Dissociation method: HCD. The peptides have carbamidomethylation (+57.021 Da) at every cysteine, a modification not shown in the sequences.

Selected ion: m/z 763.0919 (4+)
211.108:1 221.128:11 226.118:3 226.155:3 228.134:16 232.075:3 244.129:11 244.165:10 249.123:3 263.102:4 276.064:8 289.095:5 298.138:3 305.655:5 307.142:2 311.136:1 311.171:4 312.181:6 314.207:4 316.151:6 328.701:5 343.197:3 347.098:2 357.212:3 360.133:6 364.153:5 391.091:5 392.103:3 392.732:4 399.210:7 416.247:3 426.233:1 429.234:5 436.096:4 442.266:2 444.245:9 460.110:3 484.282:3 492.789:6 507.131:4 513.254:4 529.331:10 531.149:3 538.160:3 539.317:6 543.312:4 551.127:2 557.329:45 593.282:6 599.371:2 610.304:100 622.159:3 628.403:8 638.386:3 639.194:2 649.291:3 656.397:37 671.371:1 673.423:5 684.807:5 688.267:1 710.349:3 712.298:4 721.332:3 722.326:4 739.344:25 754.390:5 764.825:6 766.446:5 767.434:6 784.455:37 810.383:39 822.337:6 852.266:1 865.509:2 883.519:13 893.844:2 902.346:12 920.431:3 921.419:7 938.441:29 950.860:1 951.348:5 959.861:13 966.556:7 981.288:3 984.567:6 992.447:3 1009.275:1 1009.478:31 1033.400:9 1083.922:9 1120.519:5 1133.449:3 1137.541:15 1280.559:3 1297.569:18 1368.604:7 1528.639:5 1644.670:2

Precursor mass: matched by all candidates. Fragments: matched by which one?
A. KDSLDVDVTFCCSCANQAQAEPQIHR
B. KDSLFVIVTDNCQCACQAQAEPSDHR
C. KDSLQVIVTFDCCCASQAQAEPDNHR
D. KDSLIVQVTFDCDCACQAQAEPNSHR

Result: D, KDSLIVQVTFDCDCACQAQAEPNSHR. Matched b and y ions per candidate: 4 for A, 3 for B, 16 for C and 33 for D.

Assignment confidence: very high
Fragment ions:
ion	m/z
TF-CO internal	221.13
b2-H2O	226.12
VQ internal	228.13
CA internal	232.08
b2	244.13
TF internal	249.12
FD internal	263.10
DC internal	276.06
CQ internal	289.10
AEP internal	298.14
y5++	305.66
y2	312.18
SLI internal	314.21
DSL internal	316.15
b6++	328.70
ACQ internal	360.13
TFD internal	364.15
DCD internal	391.09
CAC internal	392.10
b7++	392.73
y3	399.21
a4	416.25
b4-H2O	426.23
DSLI internal	429.23
CDC internal	436.10
b8++	442.27
b4	444.25
b9-NH3++	484.28
b9++	492.79
CDCA internal	507.13
y4	513.25
a5	529.33
FDCD internal	538.16
b5-H2O	539.32
b5	557.33
y5-NH3	593.28
y5	610.30
a6	628.40
b6-H2O	638.39
y11++	649.29
b6	656.40
y12++	684.81
y6-H2O	721.33
y6-NH3	722.33
y6	739.34
y13++	764.83
b7-H2O	766.45
b7-NH3	767.43
b7	784.46
y7	810.38
y14++	822.34
b8-H2O	865.51
b8	883.52
y15-NH3++	893.84
y15++	902.35
y8-H2O	920.43
y8-NH3	921.42
y8	938.44
y16-H2O++	950.86
y16-NH3++	951.35
y16++	959.86
b9-H2O	966.56
b9	984.57
y9-NH3	992.45
y9	1009.48
y17++	1033.40
y18++	1083.92
y10-NH3	1120.52
y19++	1133.45
y10	1137.54
y11	1297.57
y12	1368.60
y13	1528.64